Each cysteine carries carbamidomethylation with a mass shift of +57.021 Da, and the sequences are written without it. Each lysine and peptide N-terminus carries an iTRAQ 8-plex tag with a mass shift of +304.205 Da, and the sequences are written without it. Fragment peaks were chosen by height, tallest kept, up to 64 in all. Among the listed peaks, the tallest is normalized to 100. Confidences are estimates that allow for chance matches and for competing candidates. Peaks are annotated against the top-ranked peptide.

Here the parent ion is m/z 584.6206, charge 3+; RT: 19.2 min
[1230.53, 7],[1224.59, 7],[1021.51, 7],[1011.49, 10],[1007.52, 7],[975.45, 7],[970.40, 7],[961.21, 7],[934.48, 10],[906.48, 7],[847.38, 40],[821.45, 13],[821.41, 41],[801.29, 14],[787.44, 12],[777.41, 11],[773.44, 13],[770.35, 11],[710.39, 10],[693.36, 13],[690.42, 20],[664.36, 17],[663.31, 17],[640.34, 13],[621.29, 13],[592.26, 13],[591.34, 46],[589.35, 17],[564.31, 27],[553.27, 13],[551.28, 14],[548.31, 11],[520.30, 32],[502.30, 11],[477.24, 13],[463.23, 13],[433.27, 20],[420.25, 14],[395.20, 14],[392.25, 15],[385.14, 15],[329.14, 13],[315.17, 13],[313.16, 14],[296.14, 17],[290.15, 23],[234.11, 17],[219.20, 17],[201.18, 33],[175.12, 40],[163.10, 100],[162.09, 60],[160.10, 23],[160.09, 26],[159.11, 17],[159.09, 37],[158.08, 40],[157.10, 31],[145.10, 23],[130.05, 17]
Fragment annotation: 159.09 (imm(W)), 175.12 (y1), 392.25 (b1), 463.23 (y5), 502.30 (b2-H2O), 520.30 (b2), 591.34 (b3), 592.26 (y6), 663.31 (y7), 777.41 (b4), 847.38 (y9), 975.45 (y10)
Top candidate: SQAWQPSAEGSGSR, confident, 99%
Matched intensity: 24% | Bonds covered: 9 of 13 | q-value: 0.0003 | Protein: Gelsolin-like domain-containing protein (SVIL, A0ABI7ZHG3) | Position in protein: 908-921 | Species: Felis catus | Precursor neutral mass: 1750.840 Da

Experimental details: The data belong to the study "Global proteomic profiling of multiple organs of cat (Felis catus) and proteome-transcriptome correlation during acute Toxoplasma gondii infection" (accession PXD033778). Material from Felis catus was analysed. Experimental condition: time: 7 days post-infection. Enzymatic digestion was performed using trypsin. Instrument = TripleTOF 5600.